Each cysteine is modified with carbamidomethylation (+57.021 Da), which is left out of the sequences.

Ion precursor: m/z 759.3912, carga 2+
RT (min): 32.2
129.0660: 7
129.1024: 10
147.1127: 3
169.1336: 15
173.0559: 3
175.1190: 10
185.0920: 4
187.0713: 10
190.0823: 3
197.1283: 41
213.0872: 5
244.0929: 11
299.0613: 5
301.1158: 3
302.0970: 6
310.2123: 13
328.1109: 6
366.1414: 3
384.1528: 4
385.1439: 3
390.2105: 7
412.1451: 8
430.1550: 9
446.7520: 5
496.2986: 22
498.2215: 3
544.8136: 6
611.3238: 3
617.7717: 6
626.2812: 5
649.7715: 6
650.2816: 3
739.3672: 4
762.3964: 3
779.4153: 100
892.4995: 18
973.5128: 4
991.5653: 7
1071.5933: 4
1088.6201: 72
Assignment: GADGEPVIPADAHIR (very strong)
Precursor error: +2.9 ppm
Cleavages seen: 10 of 14
Source protein: Deferrochelatase (FRAAL1401, Q0RQW3)
Species: Frankia alni
Neutral mass: 1516.768 Da
Labelled peaks:
y7+: 779.4153
y10+: 1088.6201
int. PV: 197.1283
y4+: 496.2986
y8+: 892.4995
int. PV-CO: 169.1336
int. PVI: 310.2123
b3+: 244.0929
int. AD: 187.0713
y1+: 175.1190
b5+: 430.1550
b5-H2O+: 412.1451
y9+: 991.5653
y7++: 390.2105
b2+: 129.0660
y10++: 544.8136
int. DGE: 302.0970
b7+: 626.2812
y8++: 446.7520
b8+: 739.3672
y10-NH3+: 1071.5933
int. DG: 173.0559
b4+: 301.1158
y5+: 611.3238
y7-NH3+: 762.3964

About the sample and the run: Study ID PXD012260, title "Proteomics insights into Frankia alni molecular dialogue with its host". Species sampled: Frankia alni ACN14a. Proteins briefly run into SDS-PAGE, excised as a single band, trypsin-digested; peptides analysed by nanoLC-MS/MS on a Q Exactive HF. Sample details: strain: ACN14a. The protein sample was treated with trypsin for digestion.